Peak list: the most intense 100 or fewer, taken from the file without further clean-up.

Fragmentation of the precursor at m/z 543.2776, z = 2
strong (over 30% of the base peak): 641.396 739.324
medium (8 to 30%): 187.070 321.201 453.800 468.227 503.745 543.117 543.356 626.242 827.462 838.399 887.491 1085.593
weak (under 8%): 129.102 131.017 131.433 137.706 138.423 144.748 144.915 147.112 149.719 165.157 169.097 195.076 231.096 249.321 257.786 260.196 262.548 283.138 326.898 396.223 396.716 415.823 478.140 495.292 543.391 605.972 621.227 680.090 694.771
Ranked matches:
1) [-17.0265]-QSNPDTLSLK	confident, 99%
Calculated mass: 1084.5401 Da; Share of listed intensity explained: 14%; Organism: Arabidopsis thaliana; Order taken from the database: Q1-T6
Peak labels: y1-H2O 129.102, y1 147.112, y2 260.196, b6 626.242, b7 739.324

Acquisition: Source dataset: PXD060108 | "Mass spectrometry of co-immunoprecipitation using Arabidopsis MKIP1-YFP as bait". Sample from Arabidopsis thaliana. Co-immunoprecipitation with anti-YFP beads coupled to shotgun proteomics was used to identify proteins bound to the plastid protein MKIP1 in Arabidopsis lines expressing MKIP1-YFP, with untransformed wild-type (Col-0) plants as controls. Three independent experiments with multiple replicate plants were analysed separately. Conditions of this sample: strain: Col-0; extract: anti-YFP co-immunoprecipitate. The protease used was trypsin. The spectra were recorded on Q Exactive. The peak lists were processed by MaxQuant, which moves fragments of known charge to their 1+ m/z.